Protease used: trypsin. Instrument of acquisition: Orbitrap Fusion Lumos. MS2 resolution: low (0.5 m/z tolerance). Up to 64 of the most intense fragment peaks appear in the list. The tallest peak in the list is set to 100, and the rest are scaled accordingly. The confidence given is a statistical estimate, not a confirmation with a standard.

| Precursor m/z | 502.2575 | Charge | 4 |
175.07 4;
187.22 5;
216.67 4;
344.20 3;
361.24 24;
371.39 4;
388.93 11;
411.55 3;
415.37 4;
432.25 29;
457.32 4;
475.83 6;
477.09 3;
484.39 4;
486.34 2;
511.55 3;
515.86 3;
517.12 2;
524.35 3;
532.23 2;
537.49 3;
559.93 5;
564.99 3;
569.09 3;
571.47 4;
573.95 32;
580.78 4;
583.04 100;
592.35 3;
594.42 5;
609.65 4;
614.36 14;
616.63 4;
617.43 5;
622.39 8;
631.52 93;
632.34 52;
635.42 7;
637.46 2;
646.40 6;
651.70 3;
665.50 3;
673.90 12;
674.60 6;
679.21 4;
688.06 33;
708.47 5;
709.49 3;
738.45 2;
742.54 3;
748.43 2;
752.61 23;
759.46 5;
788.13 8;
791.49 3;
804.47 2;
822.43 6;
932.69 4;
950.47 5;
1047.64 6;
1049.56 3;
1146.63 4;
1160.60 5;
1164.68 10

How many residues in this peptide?
A total of 18 residues.

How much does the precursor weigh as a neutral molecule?
First m/z − 1.00728, then × 4: 2005.001 Da.

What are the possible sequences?
TLKLDHHGFDPLEAAGER (firm, 99%)

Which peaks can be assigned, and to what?
175.07 y1
187.22 a2
344.20 y3-NH3
361.24 y3
388.93 b10^3+
432.25 y4
571.47 b5
573.95 b10-H2O^2+
583.04 b10^2+
614.36 y6-H2O
631.52 b11^2+
688.06 b12^2+
708.47 b6
709.49 b6 13C
752.61 b13^2+
788.13 b14^2+
1049.56 b9
1146.63 b10-H2O
1164.68 b10

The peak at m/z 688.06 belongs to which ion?
That peak, m/z 688.06, is b12^2+: the first 12 residues (TLKLDHHGFDPL), charge 2+.

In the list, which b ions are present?
b5, b6, b9, b10, b11, b12, b13 and b14.